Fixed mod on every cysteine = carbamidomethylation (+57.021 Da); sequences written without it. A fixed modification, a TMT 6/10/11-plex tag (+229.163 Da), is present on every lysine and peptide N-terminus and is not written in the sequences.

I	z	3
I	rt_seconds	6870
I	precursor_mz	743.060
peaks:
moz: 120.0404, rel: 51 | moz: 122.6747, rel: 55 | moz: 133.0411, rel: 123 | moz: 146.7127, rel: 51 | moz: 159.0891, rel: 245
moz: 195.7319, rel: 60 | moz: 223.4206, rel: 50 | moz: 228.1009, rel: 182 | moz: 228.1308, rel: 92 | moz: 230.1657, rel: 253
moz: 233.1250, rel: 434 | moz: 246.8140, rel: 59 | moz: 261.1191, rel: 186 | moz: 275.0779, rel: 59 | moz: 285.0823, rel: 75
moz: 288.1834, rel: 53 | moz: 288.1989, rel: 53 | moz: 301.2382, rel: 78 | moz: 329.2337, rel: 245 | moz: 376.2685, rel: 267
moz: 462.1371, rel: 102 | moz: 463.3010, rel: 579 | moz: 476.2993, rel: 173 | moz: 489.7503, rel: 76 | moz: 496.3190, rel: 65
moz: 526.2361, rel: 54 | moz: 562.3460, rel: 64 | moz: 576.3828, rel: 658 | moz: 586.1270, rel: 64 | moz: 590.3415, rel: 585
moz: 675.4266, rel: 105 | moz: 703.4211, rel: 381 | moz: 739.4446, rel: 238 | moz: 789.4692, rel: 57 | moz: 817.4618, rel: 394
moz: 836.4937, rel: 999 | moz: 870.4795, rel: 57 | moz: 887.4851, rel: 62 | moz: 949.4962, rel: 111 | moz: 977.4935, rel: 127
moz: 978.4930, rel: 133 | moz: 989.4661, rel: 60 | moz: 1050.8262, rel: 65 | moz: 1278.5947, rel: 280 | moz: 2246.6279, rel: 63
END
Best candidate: VFNLNCWDIPYLSK (0.99)
Calculated monoisotopic mass: 2226.1913 Da | Cleavages seen: 12 of 13 | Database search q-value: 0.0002 | Protein match: Sphingomyelin phosphodiesterase 2 (Smpd2, O70572)
Annotation: y1 (376.27); y2 (463.30); y3 (576.38); y4 (739.44); y5 (836.49); b1 (329.23); b2 (476.30); b3 (590.34); b4 (703.42); b5 (817.46); b6 (977.49); b8 (1278.59); a1 (301.24); a3 (562.35); a4 (675.43); a5 (789.47); a6 (949.50); int. NL (228.13); int. PY-CO (233.13); int. PY (261.12); int. NC (275.08); int. CWD (462.14); Imm-C(cam) (133.04); Imm-W (159.09); intact tag (230.17); b6 M+1 (978.49)

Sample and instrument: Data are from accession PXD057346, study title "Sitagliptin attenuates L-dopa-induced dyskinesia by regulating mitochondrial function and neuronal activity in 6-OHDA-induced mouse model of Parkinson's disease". Sample origin: Mus musculus. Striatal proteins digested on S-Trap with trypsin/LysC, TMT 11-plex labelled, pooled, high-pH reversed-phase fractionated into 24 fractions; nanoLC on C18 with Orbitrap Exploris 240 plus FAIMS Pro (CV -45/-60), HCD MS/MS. Recorded for this sample: run type: fraction series; material: striatum; mixed conditions: vehicle + L-dopa and sitagliptin + L-dopa; fraction: fraction 05. The peptides result from digestion with trypsin. Recorded with HCD fragmentation (instrument: Orbitrap Exploris 240).